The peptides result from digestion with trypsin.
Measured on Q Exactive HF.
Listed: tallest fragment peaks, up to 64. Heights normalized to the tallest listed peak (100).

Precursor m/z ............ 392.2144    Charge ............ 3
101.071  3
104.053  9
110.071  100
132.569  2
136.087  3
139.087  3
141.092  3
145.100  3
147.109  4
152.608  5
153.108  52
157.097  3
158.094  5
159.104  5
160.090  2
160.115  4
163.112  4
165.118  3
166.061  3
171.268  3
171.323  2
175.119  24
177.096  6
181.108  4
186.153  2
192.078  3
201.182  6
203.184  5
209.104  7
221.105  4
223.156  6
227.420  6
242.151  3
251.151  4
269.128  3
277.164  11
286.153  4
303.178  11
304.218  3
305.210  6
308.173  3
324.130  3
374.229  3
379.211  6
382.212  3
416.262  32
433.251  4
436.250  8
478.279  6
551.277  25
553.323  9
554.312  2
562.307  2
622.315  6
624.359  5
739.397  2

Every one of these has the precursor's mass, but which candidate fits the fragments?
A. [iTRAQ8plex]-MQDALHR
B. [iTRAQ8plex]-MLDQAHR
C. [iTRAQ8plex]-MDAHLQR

Which one? C, [iTRAQ8plex]-MDAHLQR.

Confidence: near certain
Annotation:
imm H 110.071
y3 416.262
b2 551.277
y1 175.119
y2 303.178
y4++ 277.164
y4 553.323
imm M 104.053
b1 436.250
internal AH 209.104
internal HLQ 379.211
internal HL-CO 223.156
b3 622.315
y5 624.359
y1-NH3 158.094
internal HL 251.151
y2-NH3 286.153
internal AH-CO 181.108
internal DAH 324.130
internal LQ 242.151
imm Q 101.071